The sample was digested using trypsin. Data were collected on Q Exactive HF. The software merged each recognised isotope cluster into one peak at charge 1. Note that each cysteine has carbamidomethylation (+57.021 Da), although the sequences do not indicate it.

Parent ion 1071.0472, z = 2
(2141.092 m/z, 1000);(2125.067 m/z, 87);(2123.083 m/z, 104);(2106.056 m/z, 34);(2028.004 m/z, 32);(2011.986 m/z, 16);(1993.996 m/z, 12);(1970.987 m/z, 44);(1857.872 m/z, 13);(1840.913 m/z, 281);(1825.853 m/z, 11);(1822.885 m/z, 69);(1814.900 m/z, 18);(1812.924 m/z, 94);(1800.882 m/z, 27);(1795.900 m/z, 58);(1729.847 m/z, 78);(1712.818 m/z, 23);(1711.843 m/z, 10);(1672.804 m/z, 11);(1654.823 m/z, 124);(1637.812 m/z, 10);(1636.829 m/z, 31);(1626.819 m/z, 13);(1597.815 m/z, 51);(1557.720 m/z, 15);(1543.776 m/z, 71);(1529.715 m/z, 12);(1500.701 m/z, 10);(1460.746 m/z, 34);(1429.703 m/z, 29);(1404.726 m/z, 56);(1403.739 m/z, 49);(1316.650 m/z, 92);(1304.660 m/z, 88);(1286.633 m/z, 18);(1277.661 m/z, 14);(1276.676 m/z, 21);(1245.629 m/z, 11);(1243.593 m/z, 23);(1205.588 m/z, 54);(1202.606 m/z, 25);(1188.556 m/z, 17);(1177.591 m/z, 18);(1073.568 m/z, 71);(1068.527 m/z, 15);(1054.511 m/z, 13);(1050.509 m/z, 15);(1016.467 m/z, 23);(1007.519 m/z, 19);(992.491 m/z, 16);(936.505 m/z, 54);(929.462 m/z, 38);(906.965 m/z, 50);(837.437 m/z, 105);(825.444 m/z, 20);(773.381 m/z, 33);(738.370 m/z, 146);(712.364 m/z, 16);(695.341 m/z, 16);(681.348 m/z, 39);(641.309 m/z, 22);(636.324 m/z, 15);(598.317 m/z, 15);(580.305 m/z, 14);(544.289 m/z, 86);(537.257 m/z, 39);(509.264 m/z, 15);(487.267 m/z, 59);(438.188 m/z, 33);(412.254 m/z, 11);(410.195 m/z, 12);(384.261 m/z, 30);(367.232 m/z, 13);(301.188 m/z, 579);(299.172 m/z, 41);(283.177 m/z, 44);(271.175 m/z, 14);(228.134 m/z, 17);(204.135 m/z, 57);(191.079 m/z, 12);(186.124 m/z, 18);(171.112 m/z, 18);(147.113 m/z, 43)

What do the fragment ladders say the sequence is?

The neutral mass of the precursor (m/z 1071.0472, 2+) is 2140.080 Da.

The y ions, taken from the C-terminus, build up from water plus a proton (19.018):
y1 147.113: +128.095 = K
y2 204.135: +57.022 = G
y3 301.188: +97.053 = P
y4 487.267: +186.079 = W
y5 544.289: +57.022 = G
y6 681.348: +137.059 = H
y7 738.370: +57.022 = G
y8 837.437: +99.067 = V
y9 936.505: +99.068 = V
y10 1073.568: +137.063 = H
y11 1202.606: +129.038 = E
y12 1316.650: +114.044 = N
y14 1543.776: +227.126 = a gap that may be A + R, or L/I + N, or Q + V (this step gives no order)
y15 1672.804: +129.028 = E
y 1800.882: +128.078 = a gap that may be K, or Q, or A + G (this step gives no order)
y 1970.987: +170.105 = a gap that may be A + V, or G + L/I (this step gives no order)
y 2028.004: +57.017 = G
Gap from the last y ion to MH+: 113.08 = L/I

The b ions, taken from the N-terminus, build up from a proton (1.007):
b2 171.112: +170.105 = a gap that may be A + V, or G + L/I (this step gives no order)
b 412.254: +241.142 = a gap that may be L/I + Q (this step gives no order)
b 598.317: +186.063 = a gap that may be W, or A + D, or E + G (this step gives no order)
b 712.364: +114.047 = N
b 825.444: +113.080 = L/I
b 1068.527: +243.083 = a gap that may be D + Q, or E + N, or G + W (this step gives no order)
b 1205.588: +137.061 = H
b 1304.660: +99.072 = V
b 1403.739: +99.079 = V
b 1460.746: +57.007 = G
b 1597.815: +137.069 = H
b 1654.823: +57.008 = G
b 1840.913: +186.090 = W
Between the last b ion and the whole peptide (MH+ - H2O): 282.16 = a stretch that the mass alone does not identify

Joining the ladders at b 412.254 and y 1800.882: 71.04 = A
Joining the ladders at b 412.254 and y 1672.804: 57.04 = G

Partial sequence: LG[170.105 Da]AGENLNEHVVGHGWPGK. Any L could be I.

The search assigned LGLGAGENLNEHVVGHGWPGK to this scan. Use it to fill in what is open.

The gap of 170.105 is LG, calculated 170.106.
The whole peptide comes to 2140.081 Da, against 2140.080 measured.

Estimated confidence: very strong
Annotated peaks:
m/z 147.113: y1
m/z 171.112: b2
m/z 186.124: y2-H2O
m/z 204.135: y2
m/z 228.134: int NL
m/z 283.177: y3-H2O
m/z 299.172: int GLGA
m/z 301.188: y3
m/z 384.261: a5
m/z 412.254: b5
m/z 438.188: int GHGW
m/z 487.267: y4
m/z 544.289: y5
m/z 580.305: b7-H2O
m/z 598.317: b7
m/z 681.348: y6
m/z 695.341: b8-NH3
m/z 712.364: b8
m/z 738.370: y7
m/z 825.444: b9
m/z 837.437: y8
m/z 929.462: y18²⁺
m/z 936.505: y9
m/z 1068.527: b11
m/z 1073.568: y10
m/z 1177.591: a12
m/z 1188.556: b12-NH3
m/z 1202.606: y11
m/z 1205.588: b12
m/z 1304.660: b13
m/z 1316.650: y12
m/z 1403.739: b14
m/z 1460.746: b15
m/z 1543.776: y14
m/z 1597.815: b16
m/z 1636.829: b17-H2O
m/z 1637.812: b17-NH3
m/z 1654.823: b17
m/z 1672.804: y15
m/z 1711.843: y16-H2O
m/z 1712.818: y16-NH3
m/z 1729.847: y16
m/z 1800.882: y17
m/z 1812.924: a18
m/z 1822.885: b18-H2O
m/z 1840.913: b18
m/z 1970.987: y19
m/z 2028.004: y20
m/z 2141.092: precursor